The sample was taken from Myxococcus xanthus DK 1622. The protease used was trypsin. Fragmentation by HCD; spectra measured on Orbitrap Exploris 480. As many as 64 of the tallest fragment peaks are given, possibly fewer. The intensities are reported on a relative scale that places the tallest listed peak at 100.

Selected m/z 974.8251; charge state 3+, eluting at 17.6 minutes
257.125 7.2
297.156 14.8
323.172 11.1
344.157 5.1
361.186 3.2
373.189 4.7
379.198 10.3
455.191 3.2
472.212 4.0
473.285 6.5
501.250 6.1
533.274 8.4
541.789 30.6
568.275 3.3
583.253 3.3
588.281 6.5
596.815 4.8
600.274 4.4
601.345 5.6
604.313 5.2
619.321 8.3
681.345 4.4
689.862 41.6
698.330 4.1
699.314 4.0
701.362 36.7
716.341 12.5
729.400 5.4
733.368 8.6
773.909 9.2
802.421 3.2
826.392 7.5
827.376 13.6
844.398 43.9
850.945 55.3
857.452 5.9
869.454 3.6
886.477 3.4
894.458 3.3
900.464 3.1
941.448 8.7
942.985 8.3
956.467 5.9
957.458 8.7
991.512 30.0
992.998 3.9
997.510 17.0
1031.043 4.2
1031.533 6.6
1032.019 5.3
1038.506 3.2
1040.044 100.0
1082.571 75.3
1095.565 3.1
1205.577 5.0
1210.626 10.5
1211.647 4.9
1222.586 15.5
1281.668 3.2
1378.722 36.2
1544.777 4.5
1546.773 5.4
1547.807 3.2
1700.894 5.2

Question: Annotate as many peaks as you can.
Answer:
ion	m/z
y5	473.285
y6	601.345
y7	729.400
y8	857.452
y10	1082.571
y10 2+	541.789
y11	1210.626
y12	1281.668
y13	1378.722
y13 2+	689.862
y15 2+	773.909
y16 2+	802.421
y17	1700.894
y17 2+	850.945
y18 2+	894.458
y19 2+	942.985
y20 2+	991.512
y21 2+	1040.044
b3	373.189
b4	501.250
b5	588.281
b6	716.341
b7	844.398
b8	941.448
b9	1038.506
b11	1222.586
y10-NH3 2+	533.274
y13-NH3 2+	681.345
y21-H2O 2+	1031.043
y21-NH3 2+	1031.533
y22-NH3 2+	1095.565
b6-H2O	698.330
b6-NH3	699.314
b7-H2O	826.392
b7-NH3	827.376
b11-NH3	1205.577
internal QQ	257.125
internal PAQ	297.156
internal QPP	323.172
internal QQS	344.157
internal PPPS	379.198
internal QQSQ	472.212

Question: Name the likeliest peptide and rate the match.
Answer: {"LMQQSQQPPPSPGPAPAQPQQQQGGLAR": "99%"}

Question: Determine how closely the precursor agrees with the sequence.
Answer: Theoretical m/z 974.8262; mass error -1.1 ppm.